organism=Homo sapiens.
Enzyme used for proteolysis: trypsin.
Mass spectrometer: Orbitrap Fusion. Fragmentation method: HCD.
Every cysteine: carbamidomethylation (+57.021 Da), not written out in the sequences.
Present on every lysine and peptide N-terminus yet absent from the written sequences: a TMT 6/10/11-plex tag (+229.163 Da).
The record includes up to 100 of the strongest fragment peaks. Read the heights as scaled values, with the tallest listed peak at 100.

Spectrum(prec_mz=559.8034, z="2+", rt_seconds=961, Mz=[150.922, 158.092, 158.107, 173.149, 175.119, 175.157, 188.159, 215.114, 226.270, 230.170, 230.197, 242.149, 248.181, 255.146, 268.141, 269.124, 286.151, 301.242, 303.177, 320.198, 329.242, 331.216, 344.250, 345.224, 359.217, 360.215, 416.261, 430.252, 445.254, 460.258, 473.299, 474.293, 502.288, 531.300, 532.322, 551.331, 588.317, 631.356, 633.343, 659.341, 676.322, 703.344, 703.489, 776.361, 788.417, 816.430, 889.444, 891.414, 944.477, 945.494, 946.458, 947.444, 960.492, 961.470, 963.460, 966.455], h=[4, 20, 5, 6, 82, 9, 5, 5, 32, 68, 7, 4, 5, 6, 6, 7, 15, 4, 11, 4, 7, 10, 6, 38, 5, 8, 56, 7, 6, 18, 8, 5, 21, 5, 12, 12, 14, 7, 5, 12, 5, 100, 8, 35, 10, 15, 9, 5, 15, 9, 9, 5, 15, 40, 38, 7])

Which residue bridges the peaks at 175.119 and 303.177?
Here the gap is 128.058, a match for glutamine (Q) with its residue mass of 128.059.

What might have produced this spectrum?
  TEQDIQR [high]

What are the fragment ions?
b4+ (703.34), y1+ (175.12), intact tag (230.17), y3+ (416.26), y1-NH3+ (158.09), b2+ (460.26), y2-NH3+ (286.15), b6+ (944.48), b5+ (816.43), b3+ (588.32), y5+ (659.34), y2+ (303.18), b1+ (331.22), IQ internal (242.15)

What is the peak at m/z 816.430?
Peak m/z 816.430 -> b5+: the first 5 residues (TEQDI), charge 1+.

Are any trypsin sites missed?
No.